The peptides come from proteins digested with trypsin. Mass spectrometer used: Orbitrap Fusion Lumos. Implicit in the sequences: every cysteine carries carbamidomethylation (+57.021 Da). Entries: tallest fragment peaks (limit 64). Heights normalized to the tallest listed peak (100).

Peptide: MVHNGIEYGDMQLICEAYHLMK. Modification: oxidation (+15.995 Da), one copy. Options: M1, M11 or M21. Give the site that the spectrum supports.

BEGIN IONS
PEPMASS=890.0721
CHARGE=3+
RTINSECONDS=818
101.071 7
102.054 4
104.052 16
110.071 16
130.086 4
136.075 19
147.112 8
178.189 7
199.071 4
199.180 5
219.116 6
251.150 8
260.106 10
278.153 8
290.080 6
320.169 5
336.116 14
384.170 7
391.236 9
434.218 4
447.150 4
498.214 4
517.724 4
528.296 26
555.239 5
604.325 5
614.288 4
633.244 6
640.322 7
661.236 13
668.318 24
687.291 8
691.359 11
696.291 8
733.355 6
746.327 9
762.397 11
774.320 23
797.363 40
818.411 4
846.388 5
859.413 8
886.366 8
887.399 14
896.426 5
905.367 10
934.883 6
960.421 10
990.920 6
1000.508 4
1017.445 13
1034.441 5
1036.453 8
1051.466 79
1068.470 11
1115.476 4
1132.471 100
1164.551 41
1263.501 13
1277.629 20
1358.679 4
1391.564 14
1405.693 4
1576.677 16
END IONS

M1, not M11, is consistent with b6 at 668.318, b7 at 797.363 and b10 at 1132.471. Localization to M1 is in line with y8 at 1051.466, b10 at 1132.471 and y9 at 1164.551; localization to M21 is not. The answer is M1, corresponding to M[Oxidation]VHNGIEYGDMQLICEAYHLMK.

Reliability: 0.99
Marked peaks:
101.071 → imm Q
102.054 → imm E
104.052 → imm M
110.071 → imm H
130.086 → y1-NH3
136.075 → imm Y
147.112 → y1
219.116 → a2
251.150 → internal HL
260.106 → internal MQ
278.153 → y2
290.080 → internal CE
320.169 → b3-CH4SO
336.116 → internal YGD
384.170 → b3
391.236 → y3
498.214 → b4
517.724 → y8-NH3++
528.296 → y4
555.239 → b5
640.322 → a6
668.318 → b6
687.291 → b12-H2O++
691.359 → y5
696.291 → b12++
762.397 → y6
797.363 → b7
846.388 → y14-NH3++
896.426 → b8-CH4SO
960.421 → b8
1017.445 → b9
1034.441 → y8-NH3
1051.466 → y8
1068.470 → b10-CH4SO
1132.471 → b10
1164.551 → y9
1263.501 → b11
1277.629 → y10
1391.564 → b12
1405.693 → y11